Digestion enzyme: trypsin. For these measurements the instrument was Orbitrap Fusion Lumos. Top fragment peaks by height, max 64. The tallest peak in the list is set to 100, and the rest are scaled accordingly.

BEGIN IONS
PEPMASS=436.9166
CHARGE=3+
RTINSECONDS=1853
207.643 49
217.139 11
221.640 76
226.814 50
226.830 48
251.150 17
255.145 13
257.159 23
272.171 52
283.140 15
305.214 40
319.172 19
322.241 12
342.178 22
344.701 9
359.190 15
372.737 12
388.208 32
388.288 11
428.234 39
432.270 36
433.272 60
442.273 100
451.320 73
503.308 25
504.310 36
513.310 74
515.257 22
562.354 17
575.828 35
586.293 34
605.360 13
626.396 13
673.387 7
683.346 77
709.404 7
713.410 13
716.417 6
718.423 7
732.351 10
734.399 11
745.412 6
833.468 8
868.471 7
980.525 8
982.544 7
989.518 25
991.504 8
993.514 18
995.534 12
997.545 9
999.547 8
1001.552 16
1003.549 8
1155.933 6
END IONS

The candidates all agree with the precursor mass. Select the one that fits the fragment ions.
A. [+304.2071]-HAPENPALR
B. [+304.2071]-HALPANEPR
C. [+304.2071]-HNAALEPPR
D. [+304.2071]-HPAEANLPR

Answer: B
How many b and y ions does each candidate match? 4 for A, 10 for B, 3 for C and 3 for D.

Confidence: near certain, 99%
Peak annotations: b1²⁺ at 221.640; y2-NH3 at 255.145; b2²⁺ at 257.159; y2 at 272.171; internal PAN at 283.140; whole tag at 305.214; y6²⁺ at 342.178; b1 at 442.273; b2 at 513.310; y4 at 515.257; y5 at 586.293; b3 at 626.396; y6 at 683.346